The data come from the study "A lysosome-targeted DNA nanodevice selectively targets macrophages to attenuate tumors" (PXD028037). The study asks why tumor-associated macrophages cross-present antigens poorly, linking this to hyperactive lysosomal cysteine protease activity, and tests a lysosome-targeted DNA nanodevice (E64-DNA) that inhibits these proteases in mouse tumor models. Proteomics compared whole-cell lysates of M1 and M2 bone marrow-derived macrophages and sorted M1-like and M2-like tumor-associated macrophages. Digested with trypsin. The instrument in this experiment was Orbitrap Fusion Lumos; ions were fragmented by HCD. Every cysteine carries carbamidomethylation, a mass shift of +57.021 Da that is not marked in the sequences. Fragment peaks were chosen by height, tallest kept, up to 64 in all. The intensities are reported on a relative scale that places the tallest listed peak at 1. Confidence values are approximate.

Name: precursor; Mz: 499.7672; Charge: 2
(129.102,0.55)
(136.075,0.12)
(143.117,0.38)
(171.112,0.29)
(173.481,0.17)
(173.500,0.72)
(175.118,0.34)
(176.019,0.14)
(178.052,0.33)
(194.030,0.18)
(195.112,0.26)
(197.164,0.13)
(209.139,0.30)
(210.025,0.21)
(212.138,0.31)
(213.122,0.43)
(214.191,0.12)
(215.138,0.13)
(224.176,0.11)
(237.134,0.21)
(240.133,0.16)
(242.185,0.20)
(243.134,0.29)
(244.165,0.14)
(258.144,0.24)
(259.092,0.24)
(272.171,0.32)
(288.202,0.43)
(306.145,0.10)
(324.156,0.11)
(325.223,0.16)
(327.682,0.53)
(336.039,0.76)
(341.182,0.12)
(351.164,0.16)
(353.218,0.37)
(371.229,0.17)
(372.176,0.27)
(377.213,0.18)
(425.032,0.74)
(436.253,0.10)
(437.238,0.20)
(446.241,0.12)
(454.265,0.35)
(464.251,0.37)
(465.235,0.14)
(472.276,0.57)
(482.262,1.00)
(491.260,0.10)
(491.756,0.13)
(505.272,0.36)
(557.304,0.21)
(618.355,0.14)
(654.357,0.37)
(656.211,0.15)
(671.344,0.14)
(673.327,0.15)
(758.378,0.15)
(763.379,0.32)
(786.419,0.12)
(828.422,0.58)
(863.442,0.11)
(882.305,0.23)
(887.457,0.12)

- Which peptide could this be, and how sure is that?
    AVSSPPTSPR | 0.99

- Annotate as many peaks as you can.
  m/z 175.12: y1
m/z 272.17: y2
m/z 557.30: y5
m/z 654.36: y6
m/z 327.68: y6²⁺
m/z 828.42: y8
m/z 464.25: y9²⁺
m/z 171.11: b2
m/z 258.14: b3
m/z 240.13: b3-H2O
m/z 143.12: a2
m/z 491.26: parent-NH3²⁺

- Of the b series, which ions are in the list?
  b2 and b3.